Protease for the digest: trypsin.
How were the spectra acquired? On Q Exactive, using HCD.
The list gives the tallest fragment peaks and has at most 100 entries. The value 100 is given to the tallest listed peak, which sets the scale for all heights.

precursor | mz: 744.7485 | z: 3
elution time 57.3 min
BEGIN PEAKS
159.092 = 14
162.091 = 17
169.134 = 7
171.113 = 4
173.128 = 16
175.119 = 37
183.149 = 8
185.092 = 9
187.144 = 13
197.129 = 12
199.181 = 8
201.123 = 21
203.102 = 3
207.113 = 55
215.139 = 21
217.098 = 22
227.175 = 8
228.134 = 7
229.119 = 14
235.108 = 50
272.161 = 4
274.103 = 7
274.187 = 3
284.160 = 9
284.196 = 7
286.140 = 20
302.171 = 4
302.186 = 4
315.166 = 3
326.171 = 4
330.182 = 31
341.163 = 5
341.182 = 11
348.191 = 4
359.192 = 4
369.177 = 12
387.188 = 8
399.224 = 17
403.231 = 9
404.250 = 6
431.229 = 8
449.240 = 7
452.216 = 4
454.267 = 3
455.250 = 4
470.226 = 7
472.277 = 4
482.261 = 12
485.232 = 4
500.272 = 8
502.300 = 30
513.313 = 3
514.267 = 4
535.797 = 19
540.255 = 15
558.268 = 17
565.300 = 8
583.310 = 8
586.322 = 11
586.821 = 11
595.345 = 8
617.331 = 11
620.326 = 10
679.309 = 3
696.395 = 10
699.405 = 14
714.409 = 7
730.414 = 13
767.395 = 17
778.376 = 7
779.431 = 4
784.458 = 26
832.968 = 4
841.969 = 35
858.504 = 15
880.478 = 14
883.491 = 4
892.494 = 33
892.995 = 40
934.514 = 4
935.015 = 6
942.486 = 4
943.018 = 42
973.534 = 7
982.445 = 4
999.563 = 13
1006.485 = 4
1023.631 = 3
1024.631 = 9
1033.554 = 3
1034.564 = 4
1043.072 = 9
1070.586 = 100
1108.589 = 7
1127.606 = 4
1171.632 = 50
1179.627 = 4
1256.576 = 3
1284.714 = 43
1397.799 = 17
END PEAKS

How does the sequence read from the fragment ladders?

Charge 3+ and m/z 744.7485 put the neutral mass of the precursor at 2231.224 Da.

The y ladder begins at 19.018 (water plus a proton) and is read from the C-terminus:
y1 175.119: +156.101 = R
y3 403.231: +228.112 = tentatively D + L/I, or E + V, or M + P, order unknown
y4 502.300: +99.069 = V
y5 617.331: +115.031 = D
y6 730.414: +113.083 = L/I
y7 858.504: +128.090 = K
y8 973.534: +115.030 = D
y9 1070.586: +97.052 = P
y10 1171.632: +101.046 = T
y11 1284.714: +113.082 = L/I
y12 1397.799: +113.085 = L/I
MH+ exceeds the last y ion by 834.43, corresponding to an unassigned stretch

Series: b; read from: N-terminus; start: a proton (1.007):
b2 235.108: +234.101 = tentatively A + Y, or F + S, or H + P, order unknown
b3 348.191: +113.083 = L/I
b4 449.240: +101.049 = T

The complement of y 1397.799 lies 386.20 from b 449.240: an unassigned stretch

Partial sequence: {234.101}LT{386.20}LLTPDKLDV{228.112}R. L = Leu or Ile.

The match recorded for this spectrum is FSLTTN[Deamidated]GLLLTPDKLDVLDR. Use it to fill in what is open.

Gap 234.101 -> FS (234.100)
Gap 386.20 -> TN[Deamidated]GL (386.180)
Gap 228.112 -> LD (228.111)
The peptide's calculated mass is 2231.205 Da.

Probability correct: 99%
Fragment annotation:
| m/z | ion |
|---|---|
| 171.113 | int GL |
| 173.128 | int SL-28 |
| 175.119 | y1 |
| 185.092 | int TT-18 |
| 187.144 | int LT-28 |
| 197.129 | int LT-18 |
| 199.181 | int LL-28 |
| 201.123 | int SL |
| 203.102 | int TT |
| 207.113 | a2 |
| 215.139 | int LT |
| 217.098 | b2-18 |
| 227.175 | int LL |
| 229.119 | int LD |
| 235.108 | b2 |
| 274.103 | int TN[Deamidated]G |
| 284.160 | int SLT-18 |
| 284.196 | int GLL |
| 286.140 | int N[Deamidated]GL |
| 302.171 | int SLT |
| 330.182 | b3-18 |
| 341.182 | int PDK |
| 348.191 | b3 |
| 387.188 | int TN[Deamidated]GL |
| 399.224 | int N[Deamidated]GLL |
| 403.231 | y3 |
| 431.229 | b4-18 |
| 449.240 | b4 |
| 454.267 | int PDKL |
| 502.300 | y4 |
| 535.797 | y9^2 |
| 586.322 | y10^2 |
| 586.821 | y10^2 iso1 |
| 617.331 | y5 |
| 699.405 | y12^2 |
| 730.414 | y6 |
| 784.458 | y14^2 |
| 832.968 | y15-18^2 |
| 841.969 | y15^2 |
| 858.504 | y7 |
| 883.491 | y16-18^2 |
| 892.494 | y16^2 |
| 892.995 | y16^2 iso1 |
| 934.514 | y17-17^2 |
| 935.015 | y17-17^2 iso1 |
| 943.018 | y17^2 |
| 973.534 | y8 |
| 999.563 | y18^2 |
| 1034.564 | y19-17^2 |
| 1043.072 | y19^2 |
| 1070.586 | y9 |
| 1171.632 | y10 |
| 1284.714 | y11 |
| 1397.799 | y12 |